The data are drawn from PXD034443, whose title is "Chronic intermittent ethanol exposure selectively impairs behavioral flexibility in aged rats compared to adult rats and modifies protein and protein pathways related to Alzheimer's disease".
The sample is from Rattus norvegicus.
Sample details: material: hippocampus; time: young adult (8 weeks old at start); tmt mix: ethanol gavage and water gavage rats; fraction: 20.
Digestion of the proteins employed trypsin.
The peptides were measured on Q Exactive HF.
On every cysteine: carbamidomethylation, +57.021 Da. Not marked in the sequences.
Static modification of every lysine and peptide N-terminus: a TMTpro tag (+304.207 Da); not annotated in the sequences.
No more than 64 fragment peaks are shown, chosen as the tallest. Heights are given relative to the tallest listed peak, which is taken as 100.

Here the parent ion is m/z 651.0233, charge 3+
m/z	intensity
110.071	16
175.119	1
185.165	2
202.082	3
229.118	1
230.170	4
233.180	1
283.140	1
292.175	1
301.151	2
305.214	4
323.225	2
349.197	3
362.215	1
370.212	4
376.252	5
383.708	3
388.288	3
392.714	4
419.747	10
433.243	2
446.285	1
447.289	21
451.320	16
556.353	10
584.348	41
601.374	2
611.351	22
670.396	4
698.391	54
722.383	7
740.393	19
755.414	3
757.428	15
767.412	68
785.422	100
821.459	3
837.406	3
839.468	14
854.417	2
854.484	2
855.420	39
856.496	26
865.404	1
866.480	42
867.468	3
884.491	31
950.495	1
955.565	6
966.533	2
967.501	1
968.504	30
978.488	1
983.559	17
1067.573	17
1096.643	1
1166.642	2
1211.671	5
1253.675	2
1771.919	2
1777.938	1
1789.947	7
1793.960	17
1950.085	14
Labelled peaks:
H immonium: 110.071
int. NS: 202.082
int. ID: 229.118
int. NSV-H2O: 283.140
int. NSV: 301.151
cleaved tag: 305.214
b1: 376.252
b2: 447.289
y1: 451.320
a3: 556.353
b3: 584.348
y2: 611.351
a4: 670.396
b4: 698.391
y3-H2O: 722.383
y3: 740.393
a5: 757.428
b5-H2O: 767.412
b5: 785.422
y4-H2O: 837.406
y4: 855.420
a6: 856.496
b6-H2O: 866.480
b6-NH3: 867.468
b6: 884.491
y5-H2O: 950.495
a7: 955.565
b7-NH3: 966.533
y5: 968.504
b7: 983.559
y6: 1067.573
b8: 1096.643
y7: 1166.642
b9: 1211.671
y8: 1253.675
Rank 1: AAHNSVVIDECK
P(correct): 99%
Matched intensity: 85%
Cleavages seen: 11 of 11
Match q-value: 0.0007
Neutral mass: 1950.048 Da
Termini: one end was not made by the enzyme